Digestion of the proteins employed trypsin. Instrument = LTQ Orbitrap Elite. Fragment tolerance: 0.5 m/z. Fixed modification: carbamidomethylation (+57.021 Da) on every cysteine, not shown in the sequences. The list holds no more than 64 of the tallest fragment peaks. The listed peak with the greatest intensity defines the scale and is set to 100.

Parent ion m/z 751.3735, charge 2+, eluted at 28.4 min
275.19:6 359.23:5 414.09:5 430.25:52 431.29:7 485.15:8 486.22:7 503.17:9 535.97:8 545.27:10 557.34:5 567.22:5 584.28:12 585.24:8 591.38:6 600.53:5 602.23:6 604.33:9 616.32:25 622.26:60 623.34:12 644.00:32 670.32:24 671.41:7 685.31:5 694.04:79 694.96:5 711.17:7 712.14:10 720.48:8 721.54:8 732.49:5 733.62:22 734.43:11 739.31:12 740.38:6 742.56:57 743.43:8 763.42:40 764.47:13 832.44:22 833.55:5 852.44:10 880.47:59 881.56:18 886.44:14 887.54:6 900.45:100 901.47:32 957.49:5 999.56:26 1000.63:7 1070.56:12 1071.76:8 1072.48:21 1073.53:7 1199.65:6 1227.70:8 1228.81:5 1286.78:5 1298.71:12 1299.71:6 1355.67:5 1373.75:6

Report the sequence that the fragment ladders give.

Precursor m/z 751.3735 at 2+ works out to 1500.732 Da neutral mass.

Take water plus a proton (19.018) as the start and read the y series from the C-terminus:
y(n) 359.23: +340.21 = unidentified residues
y(n) 430.25: +71.02 = A
y(n) 545.27: +115.02 = D
y(n) 616.32: +71.05 = A
y(n) 763.42: +147.10 = F
y(n) 900.45: +137.03 = H
y(n) 999.56: +99.11 = V
y(n) 1070.56: +71.00 = A
y(n) 1199.65: +129.09 = E
y(n) 1286.78: +87.13 = S
Step from the final y ion to the whole peptide (MH+): 214.96 = perhaps K/Q + S, or N + T (order unknown)

b ladder (N-terminus first), start = proton (1.007):
b(n) 503.17: +502.16 = unidentified residues
b(n) 602.23: +99.06 = V
b(n) 739.31: +137.08 = H
b(n) 886.44: +147.13 = F
b(n) 957.49: +71.05 = A
b(n) 1072.48: +114.99 = D

That gives [214.96]SEAVHFADA[340.21]; these steps do not settle the rest.

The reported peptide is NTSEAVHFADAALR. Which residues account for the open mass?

Gap 214.96 -> NT (215.091)
Gap 340.21 -> ALR (340.222)
Its calculated mass is 1500.732 Da, and the precursor gives 1500.732.

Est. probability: 0.99
Ion assignments:
mz,ion
275.19,a3
359.23,y3
414.09,b4-H2O
430.25,y4
431.29,y4 M+1
485.15,b5-H2O
503.17,b5
535.97,y10++
545.27,y5
584.28,b6-H2O
591.38,y11-H2O++
600.53,y11++
602.23,b6
616.32,y6
644.00,y12++
685.31,y13-H2O++
739.31,b7
740.38,b7 M+1
742.56,precursor-H2O++
763.42,y7
764.47,y7 M+1
886.44,b8
887.54,b8 M+1
900.45,y8
901.47,y8 M+1
957.49,b9
999.56,y9
1000.63,y9 M+1
1070.56,y10
1071.76,y10 M+1
1072.48,b10
1073.53,b10 M+1
1199.65,y11
1286.78,y12